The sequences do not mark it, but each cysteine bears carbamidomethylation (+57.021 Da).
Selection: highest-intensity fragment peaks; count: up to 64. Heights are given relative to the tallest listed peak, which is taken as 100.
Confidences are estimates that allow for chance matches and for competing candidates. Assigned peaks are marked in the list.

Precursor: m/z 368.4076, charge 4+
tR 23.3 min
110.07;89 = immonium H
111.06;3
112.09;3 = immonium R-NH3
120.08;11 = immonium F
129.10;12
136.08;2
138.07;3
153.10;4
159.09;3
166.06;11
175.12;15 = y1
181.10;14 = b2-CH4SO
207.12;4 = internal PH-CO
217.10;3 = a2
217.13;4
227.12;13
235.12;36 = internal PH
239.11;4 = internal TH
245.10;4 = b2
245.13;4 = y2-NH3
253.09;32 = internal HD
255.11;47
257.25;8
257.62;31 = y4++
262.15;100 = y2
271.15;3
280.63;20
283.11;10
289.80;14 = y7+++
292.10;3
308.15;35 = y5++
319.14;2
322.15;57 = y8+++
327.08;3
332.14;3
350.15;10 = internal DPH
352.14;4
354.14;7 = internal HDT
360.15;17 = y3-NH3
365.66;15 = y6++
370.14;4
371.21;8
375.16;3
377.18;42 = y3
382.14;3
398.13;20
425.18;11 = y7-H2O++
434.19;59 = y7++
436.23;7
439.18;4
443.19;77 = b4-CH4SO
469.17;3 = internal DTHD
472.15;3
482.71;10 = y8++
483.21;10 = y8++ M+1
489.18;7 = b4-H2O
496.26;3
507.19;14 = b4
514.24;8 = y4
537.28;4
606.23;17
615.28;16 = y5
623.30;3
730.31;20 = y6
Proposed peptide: M[Oxidation]PFDPHDTHDSR
Conf.: 99%
Other candidates: none close
Theoretical neutral mass: 1469.5994 Da
Precursor error: +1.3 ppm
Intensity explained: 77%

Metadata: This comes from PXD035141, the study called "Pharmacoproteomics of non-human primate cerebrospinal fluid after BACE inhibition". The sample was sourced from Macaca mulatta. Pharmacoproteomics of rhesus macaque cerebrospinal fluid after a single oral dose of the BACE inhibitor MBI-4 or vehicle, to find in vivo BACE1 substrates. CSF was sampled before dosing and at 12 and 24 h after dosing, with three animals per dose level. Experimental condition: material: cerebrospinal fluid. The protease used was trypsin. Acquired on Q Exactive with HCD.